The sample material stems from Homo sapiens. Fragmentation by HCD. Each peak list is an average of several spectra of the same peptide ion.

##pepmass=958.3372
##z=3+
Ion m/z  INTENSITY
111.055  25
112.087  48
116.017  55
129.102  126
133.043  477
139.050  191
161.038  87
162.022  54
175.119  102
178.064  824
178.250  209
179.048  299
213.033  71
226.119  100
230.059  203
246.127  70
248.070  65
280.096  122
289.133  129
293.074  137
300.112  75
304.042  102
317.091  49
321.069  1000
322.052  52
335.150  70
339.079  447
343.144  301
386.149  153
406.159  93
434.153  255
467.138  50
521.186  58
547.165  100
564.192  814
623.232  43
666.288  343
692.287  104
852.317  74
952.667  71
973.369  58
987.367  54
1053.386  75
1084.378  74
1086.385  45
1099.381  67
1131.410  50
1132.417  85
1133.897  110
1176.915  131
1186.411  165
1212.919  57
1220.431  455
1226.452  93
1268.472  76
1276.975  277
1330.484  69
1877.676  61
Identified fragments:
- 112.09: immonium R-17
- 133.04: a1
- 161.04: y1-18
- 179.05: y1
- 226.12: int. PQ
- 230.06: int. SC(cam)-18
- 248.07: int. SC(cam)
- 289.13: int. C(cam)K
- 293.07: a2
- 321.07: b2
- 339.08: y2
- 386.15: int. PQC(cam)
- 406.16: a3
- 434.15: b3
- 467.14: y3
- 521.19: b4
- 547.17: y4-17
- 564.19: y4
- 692.29: y5
- 852.32: y6
- 952.67: p-17^3
- 973.37: y15^2
- 1053.39: y16^2
- 1084.38: b8
- 1099.38: y8
- 1176.92: y18^2
- 1186.41: y9
- 1220.43: y19^2
- 1268.47: b10
- 1276.98: y20^2
Sequences that fit:
1. C(cam)C(cam)ISSC(cam)C(cam)RPSC(cam)C(cam)VSSC(cam)C(cam)KPQC(cam)C(cam) (99%)
Modifications: carbamidomethylation on C1, carbamidomethylation on C2, carbamidomethylation on C6, carbamidomethylation on C7, carbamidomethylation on C11, carbamidomethylation on C12, carbamidomethylation on C16, carbamidomethylation on C17, carbamidomethylation on C21 and carbamidomethylation on C22
Chemical formula: C103H173N37O39S10